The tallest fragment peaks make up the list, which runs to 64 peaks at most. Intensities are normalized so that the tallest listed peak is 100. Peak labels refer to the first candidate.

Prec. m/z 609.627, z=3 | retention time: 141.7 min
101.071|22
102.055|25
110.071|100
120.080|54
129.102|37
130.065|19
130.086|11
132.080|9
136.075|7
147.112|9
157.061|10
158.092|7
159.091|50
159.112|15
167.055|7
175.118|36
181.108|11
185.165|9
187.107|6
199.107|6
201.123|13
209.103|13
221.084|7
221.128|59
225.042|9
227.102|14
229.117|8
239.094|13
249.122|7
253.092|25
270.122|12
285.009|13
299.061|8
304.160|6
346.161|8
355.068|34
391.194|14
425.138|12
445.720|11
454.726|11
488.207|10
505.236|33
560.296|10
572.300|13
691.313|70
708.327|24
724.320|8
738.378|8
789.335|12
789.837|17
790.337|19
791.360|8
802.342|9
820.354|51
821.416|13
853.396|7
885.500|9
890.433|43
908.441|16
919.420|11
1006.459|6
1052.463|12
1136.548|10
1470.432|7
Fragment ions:
175.118 → y1
304.160 → y2
391.194 → y3
505.236 → y4
691.313 → y5
346.161 → y5^2
820.354 → y6
919.420 → y7
1006.459 → y8
708.327 → b7
821.416 → b8
908.441 → b9
454.726 → b9^2
1136.548 → b11
158.092 → y1-NH3
488.207 → y4-NH3
802.342 → y6-H2O
890.433 → b9-H2O
445.720 → b9-H2O^2
185.165 → a2
159.112 → int SV-CO
181.108 → int AH-CO
187.107 → int SV
201.123 → int LS
209.103 → int AH
229.117 → int DL
253.092 → int HD
425.138 → int HDGD
102.055 → imm E
110.071 → imm H
159.091 → imm W
Top hit: VLAHDGDLSVEWNSER
How sure: confident, 99%
Mods: none | Monoisotopic mass: 1825.8595 Da | Backbone bonds with an ion: 9 of 15 | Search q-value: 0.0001 | Taxon: Brugia malayi | Neutral mass: 1825.859 Da | Residues whose order the peaks leave open: V1-D7

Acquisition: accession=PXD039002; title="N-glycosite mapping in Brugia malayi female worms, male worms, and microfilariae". This sample is of Brugia malayi origin. Conditions of this sample: material: whole worms; time: adult male; treatment: PNGase F deglycosylation in 18O water; extract: total tryptic peptides (no enrichment). Proteins were cut into peptides with trypsin. These spectra were measured on Q Exactive.